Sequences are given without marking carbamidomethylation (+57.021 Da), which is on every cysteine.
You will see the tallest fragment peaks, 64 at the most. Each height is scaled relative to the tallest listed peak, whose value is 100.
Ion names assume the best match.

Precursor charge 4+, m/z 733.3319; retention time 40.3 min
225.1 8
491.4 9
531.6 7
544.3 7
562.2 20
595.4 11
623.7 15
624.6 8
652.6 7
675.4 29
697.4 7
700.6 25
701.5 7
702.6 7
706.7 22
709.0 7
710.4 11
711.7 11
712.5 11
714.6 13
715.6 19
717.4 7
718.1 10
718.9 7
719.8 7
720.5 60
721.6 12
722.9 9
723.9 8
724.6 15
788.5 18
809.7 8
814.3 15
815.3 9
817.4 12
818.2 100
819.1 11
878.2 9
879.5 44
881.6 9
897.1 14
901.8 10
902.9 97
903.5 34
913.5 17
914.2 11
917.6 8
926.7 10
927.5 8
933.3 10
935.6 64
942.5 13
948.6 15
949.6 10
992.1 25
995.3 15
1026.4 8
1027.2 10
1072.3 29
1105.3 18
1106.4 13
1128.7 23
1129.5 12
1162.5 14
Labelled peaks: 491.4 y4 | 562.2 y5 | 675.4 y6 | 788.5 y7 | 948.6 y8 | 531.6 y9^2+ | 818.2 y15^2+ | 913.5 y17^2+ | 995.3 y18^2+ | 706.7 y19^3+ | 879.5 y23^3+ | 902.9 y24^3+ | 225.1 b2 | 814.3 b7 | 942.5 b8 | 1105.3 b9 | 1162.5 b10 | 697.4 b12^2+ | 878.2 b16^2+ | 935.6 b17^2+ | 992.1 b18^2+ | 1072.3 b19^2+ | 1128.7 b20^2+ | 544.3 y5-H2O | 815.3 b7 iso1 | 949.6 y8 iso1 | 1106.4 b9 iso1
Top hit: SHACENDQYGK(+6)PGGCSDICLLANSHK(+6) (99%)
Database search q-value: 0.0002

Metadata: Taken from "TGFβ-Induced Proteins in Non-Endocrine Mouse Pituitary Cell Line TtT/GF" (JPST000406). Sampled organism(s): Mus musculus. The sample: strain: TtT/GF; material: cultured cells; silac mix: vehicle (light) and TGFβ (heavy); fraction: fraction 13. Digestion: trypsin. Data acquired on LTQ Orbitrap. MS2 resolution: low (0.5 m/z tolerance).